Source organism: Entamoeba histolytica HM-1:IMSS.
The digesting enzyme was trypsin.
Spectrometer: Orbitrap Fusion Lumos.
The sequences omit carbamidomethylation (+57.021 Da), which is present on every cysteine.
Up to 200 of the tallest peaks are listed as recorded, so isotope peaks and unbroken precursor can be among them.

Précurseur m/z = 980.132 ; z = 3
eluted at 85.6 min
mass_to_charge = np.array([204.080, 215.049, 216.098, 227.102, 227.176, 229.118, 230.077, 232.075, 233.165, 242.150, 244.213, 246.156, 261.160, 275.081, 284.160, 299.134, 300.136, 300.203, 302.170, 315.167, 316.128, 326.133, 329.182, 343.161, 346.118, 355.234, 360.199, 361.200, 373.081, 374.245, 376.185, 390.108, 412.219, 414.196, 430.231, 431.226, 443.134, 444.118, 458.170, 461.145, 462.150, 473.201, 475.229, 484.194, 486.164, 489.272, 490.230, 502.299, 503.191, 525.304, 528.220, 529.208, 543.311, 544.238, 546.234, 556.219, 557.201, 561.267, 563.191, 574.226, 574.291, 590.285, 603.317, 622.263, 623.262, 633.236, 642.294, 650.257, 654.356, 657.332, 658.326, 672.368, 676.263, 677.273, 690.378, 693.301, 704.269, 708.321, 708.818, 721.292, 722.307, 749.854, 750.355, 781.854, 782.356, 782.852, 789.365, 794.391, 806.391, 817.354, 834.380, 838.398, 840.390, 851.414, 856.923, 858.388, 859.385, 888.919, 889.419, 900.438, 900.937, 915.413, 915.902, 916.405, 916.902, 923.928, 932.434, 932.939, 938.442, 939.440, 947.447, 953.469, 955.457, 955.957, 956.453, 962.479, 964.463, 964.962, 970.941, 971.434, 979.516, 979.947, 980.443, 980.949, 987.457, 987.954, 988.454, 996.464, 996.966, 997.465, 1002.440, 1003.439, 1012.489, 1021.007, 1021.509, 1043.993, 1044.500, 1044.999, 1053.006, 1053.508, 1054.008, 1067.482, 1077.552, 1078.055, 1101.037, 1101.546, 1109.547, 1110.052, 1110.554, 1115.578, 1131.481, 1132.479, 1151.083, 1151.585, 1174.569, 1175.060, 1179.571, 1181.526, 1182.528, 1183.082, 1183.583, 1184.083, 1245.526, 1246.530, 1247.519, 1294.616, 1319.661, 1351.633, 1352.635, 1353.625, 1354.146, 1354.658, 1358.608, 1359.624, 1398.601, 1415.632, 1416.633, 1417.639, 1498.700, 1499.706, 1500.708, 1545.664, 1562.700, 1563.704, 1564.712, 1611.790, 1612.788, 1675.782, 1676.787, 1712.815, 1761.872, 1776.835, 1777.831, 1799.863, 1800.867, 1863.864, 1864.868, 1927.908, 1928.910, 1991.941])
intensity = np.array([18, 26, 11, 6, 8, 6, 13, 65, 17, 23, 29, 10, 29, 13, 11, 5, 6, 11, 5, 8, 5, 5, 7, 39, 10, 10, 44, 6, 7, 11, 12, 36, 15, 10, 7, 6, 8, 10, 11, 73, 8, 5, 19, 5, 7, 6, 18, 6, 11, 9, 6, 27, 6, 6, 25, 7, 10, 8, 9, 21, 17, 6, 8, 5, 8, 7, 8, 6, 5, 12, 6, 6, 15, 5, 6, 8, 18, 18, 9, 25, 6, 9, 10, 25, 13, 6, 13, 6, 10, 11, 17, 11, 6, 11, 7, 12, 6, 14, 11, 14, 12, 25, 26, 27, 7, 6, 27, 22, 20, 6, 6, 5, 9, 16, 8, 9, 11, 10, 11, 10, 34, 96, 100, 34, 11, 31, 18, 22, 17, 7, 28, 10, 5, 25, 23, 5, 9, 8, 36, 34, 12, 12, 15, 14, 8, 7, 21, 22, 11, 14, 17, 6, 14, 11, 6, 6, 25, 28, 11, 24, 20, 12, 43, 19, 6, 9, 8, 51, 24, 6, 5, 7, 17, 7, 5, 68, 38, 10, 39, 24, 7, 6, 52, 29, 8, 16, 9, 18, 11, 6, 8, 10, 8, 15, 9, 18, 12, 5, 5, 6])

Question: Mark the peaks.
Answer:
| m/z | ion |
|---|---|
| 246.16 | y2 |
| 360.20 | y3 |
| 475.23 | y4 |
| 574.29 | y5 |
| 858.39 | y7 |
| 915.41 | y8 |
| 1002.44 | y9 |
| 1131.48 | y10 |
| 1245.53 | y11 |
| 623.26 | y11++ |
| 1358.61 | y12 |
| 1415.63 | y13 |
| 708.32 | y13++ |
| 1562.70 | y14 |
| 781.85 | y14++ |
| 1675.78 | y15 |
| 838.40 | y15++ |
| 1776.84 | y16 |
| 888.92 | y16++ |
| 1863.86 | y17 |
| 932.43 | y17++ |
| 1991.94 | y18 |
| 996.46 | y18++ |
| 1053.01 | y19++ |
| 1183.08 | y21++ |
| 1354.15 | y24++ |
| 956.45 | y25+++ |
| 232.08 | b2 |
| 346.12 | b3 |
| 461.15 | b4 |
| 574.23 | b5 |
| 721.29 | b6 |
| 834.38 | b7 |
| 657.33 | y6-CH4SO |
| 794.39 | y7-CH4SO |
| 851.41 | y8-CH4SO |
| 938.44 | y9-CH4SO |
| 1067.48 | y10-CH4SO |
| 1181.53 | y11-CH4SO |
| 1294.62 | y12-CH4SO |
| 1351.63 | y13-CH4SO |
| 1398.60 | y13-NH3 |
| 1498.70 | y14-CH4SO |
| 1545.66 | y14-NH3 |
| 749.85 | y14-CH4SO++ |
| 1611.79 | y15-CH4SO |
| 856.92 | y16-CH4SO++ |
| 1799.86 | y17-CH4SO |
| 900.44 | y17-CH4SO++ |
| 923.93 | y17-NH3++ |
| 964.46 | y18-CH4SO++ |
| 987.46 | y18-H2O++ |
| 987.95 | y18-NH3++ |
| 1021.01 | y19-CH4SO++ |
| 1043.99 | y19-H2O++ |
| 1044.50 | y19-NH3++ |
| 1151.08 | y21-CH4SO++ |
| 1174.57 | y21-NH3++ |
| 443.13 | b4-H2O |
| 444.12 | b4-NH3 |
| 556.22 | b5-H2O |
| 557.20 | b5-NH3 |
| 704.27 | b6-NH3 |
| 817.35 | b7-NH3 |
| 204.08 | a2 |
| 546.23 | a5 |
| 693.30 | a6 |
| 806.39 | a7 |
| 216.10 | int(QS) |
| 227.18 | int(II) |
| 229.12 | int(DL) |
| 230.08 | int(ND) |
| 233.17 | int(LF-CO) |
| 242.15 | int(IQ) |
| 261.16 | int(LF) |
| 275.08 | int(CN) |
| 284.16 | int(STL-H2O) |
| 302.17 | int(STL) |
| 329.18 | int(IQS) |
| 343.16 | int(NDL) |
| 355.23 | int(IIQ) |
| 374.25 | int(LFI) |
| 376.19 | int(DLF) |
| 390.11 | int(CND) |
| 414.20 | int(GLNE) |
| 430.23 | int(IQST) |
| 489.27 | int(DLFI) |
| 490.23 | int(NDLF) |
| 502.30 | int(FIIQ) |
| 503.19 | int(CNDL) |
| 361.20 | y3 isotope |
| 462.15 | b4 isotope |
| 708.82 | y13++ isotope |
| 750.36 | y14-CH4SO++ isotope |
| 782.36 | y14++ isotope |
| 782.85 | y14++ 2nd isotope |
| 859.39 | y7 isotope |
| 889.42 | y16++ isotope |
| 900.94 | y17-CH4SO++ isotope |
| 932.94 | y17++ isotope |
| 939.44 | y9-CH4SO isotope |
| 964.96 | y18-CH4SO++ isotope |
| 988.45 | y18-NH3++ isotope |
| 996.97 | y18++ isotope |
| 997.47 | y18++ 2nd isotope |
| 1003.44 | y9 isotope |
| 1021.51 | y19-CH4SO++ isotope |
| 1045.00 | y19-NH3++ isotope |
| 1053.51 | y19++ isotope |
| 1054.01 | y19++ 2nd isotope |
| 1132.48 | y10 isotope |
| 1151.59 | y21-CH4SO++ isotope |
| 1175.06 | y21-NH3++ isotope |
| 1182.53 | y11-CH4SO isotope |
| 1183.58 | y21++ isotope |
| 1184.08 | y21++ 2nd isotope |
| 1246.53 | y11 isotope |
| 1352.64 | y13-CH4SO isotope |
| 1354.66 | y24++ isotope |
| 1416.63 | y13 isotope |
| 1417.64 | y13 2nd isotope |
| 1499.71 | y14-CH4SO isotope |
| 1500.71 | y14-CH4SO 2nd isotope |
| 1563.70 | y14 isotope |
| 1564.71 | y14 2nd isotope |
| 1612.79 | y15-CH4SO isotope |
| 1676.79 | y15 isotope |
| 1777.83 | y16 isotope |
| 1800.87 | y17-CH4SO isotope |
| 1864.87 | y17 isotope |

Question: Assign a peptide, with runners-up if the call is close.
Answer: ACNDLFIIQSTLFGLNESGHM(+15.99)VDNAR
Probability correct: 0.99